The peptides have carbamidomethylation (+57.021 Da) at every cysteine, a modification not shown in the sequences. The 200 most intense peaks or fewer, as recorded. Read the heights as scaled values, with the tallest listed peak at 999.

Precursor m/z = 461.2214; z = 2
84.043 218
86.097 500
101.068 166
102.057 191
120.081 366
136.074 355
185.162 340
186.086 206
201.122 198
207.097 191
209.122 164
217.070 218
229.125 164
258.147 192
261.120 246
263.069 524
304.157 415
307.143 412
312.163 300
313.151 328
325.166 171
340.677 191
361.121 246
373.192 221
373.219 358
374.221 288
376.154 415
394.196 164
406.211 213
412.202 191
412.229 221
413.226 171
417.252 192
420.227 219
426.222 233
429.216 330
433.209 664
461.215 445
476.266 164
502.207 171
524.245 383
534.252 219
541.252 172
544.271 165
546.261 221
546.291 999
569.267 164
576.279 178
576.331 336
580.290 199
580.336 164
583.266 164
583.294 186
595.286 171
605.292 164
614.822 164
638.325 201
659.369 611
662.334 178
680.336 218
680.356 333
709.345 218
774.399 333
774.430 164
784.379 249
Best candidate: M[Oxidation]DILEER
Confidence: 99%
Monoisotopic mass: 920.4273 Da; Precursor error: +1.0 ppm; Protein match: LINE-1 type transposase domain-containing protein 1 (L1TD1, Q5T7N2); Neutral mass: 920.428 Da; Residues whose order the peaks leave open: E6-R7
Assigned peaks: 84.04 (E-H2O immonium), 86.10 (L/I immonium), 263.07 (b2), 304.16 (y2), 376.15 (b3), 433.21 (y3), 546.29 (y4), 659.37 (y5), 774.40 (y6)

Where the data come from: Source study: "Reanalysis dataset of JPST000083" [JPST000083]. The sample is from Homo sapiens. Experimental condition: strain: 414C2 induced pluripotent stem cell line; material: cells. The peptides result from digestion with trypsin. Data were collected on TripleTOF 5600.